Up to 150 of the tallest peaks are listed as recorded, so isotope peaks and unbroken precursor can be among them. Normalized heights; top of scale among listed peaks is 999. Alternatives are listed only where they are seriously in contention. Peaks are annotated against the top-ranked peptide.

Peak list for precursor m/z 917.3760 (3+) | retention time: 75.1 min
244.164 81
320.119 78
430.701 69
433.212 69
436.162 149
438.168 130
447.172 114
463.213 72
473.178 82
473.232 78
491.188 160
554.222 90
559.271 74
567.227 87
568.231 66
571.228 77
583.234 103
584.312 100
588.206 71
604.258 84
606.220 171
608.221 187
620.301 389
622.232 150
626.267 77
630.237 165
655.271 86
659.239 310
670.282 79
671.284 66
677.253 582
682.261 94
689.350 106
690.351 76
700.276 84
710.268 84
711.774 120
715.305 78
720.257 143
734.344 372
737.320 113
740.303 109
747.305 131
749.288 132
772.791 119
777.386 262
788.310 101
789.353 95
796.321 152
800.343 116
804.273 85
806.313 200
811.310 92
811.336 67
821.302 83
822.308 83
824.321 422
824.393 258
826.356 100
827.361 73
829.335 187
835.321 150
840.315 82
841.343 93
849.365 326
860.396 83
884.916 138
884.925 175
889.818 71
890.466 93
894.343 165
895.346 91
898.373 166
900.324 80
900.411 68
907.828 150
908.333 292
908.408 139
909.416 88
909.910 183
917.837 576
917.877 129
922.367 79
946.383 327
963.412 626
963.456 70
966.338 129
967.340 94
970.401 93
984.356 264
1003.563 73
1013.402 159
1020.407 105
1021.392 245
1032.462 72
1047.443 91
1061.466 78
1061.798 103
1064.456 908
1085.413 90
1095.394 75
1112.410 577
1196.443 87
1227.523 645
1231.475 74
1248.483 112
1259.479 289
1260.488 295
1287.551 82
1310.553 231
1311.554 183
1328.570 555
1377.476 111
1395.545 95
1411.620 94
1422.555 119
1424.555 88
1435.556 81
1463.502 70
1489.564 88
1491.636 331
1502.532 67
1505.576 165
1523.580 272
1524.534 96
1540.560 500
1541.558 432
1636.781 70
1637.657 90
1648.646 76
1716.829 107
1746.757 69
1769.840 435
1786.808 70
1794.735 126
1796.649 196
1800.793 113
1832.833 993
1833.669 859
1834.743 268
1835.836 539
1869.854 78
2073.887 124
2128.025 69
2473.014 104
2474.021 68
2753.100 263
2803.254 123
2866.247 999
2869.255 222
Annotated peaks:
y2: 244.164
int. FC(cam)Q: 436.162
b4-H2O: 473.178
y4: 473.232
b4: 491.188
int. FC(cam)QF: 583.234
b5-H2O: 588.206
b5: 606.220
y5: 620.301
b6-H2O: 659.239
b6: 677.253
y6: 734.344
y12-H2O^2: 737.320
a7: 796.321
b7-H2O: 806.313
y13-NH3^2: 811.336
b7: 824.321
y7: 849.365
y8-NH3: 946.383
y8: 963.412
b8-H2O: 966.338
b8-H2O iso1: 967.340
b8: 984.356
y9-NH3: 1047.443
y9: 1064.456
b9-NH3: 1095.394
b9: 1112.410
y10: 1227.523
a10: 1231.475
b10: 1259.479
b10 iso1: 1260.488
y11-H2O: 1310.553
y11-H2O iso1: 1311.554
y11: 1328.570
b11: 1422.555
y12: 1491.636
b12-H2O: 1505.576
b12: 1523.580
First choice: TC(cam)TQDAFC(cam)QFYTYTNDNFNDPK (prob. 0.99)
Formula: C119H164N30O42S2
Share of listed intensity explained: 37%
Source protein: Plasma kallikrein-like (LOC116066932, A0A8C9Y1Z2)
Precursor neutral mass: 2749.106 Da
Order taken from the database: T1-Q4, N19-D20, P21-K22

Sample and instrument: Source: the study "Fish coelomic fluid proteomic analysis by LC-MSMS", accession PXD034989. Peptides were produced with trypsin as the protease. Instrument for these spectra: timsTOF Pro.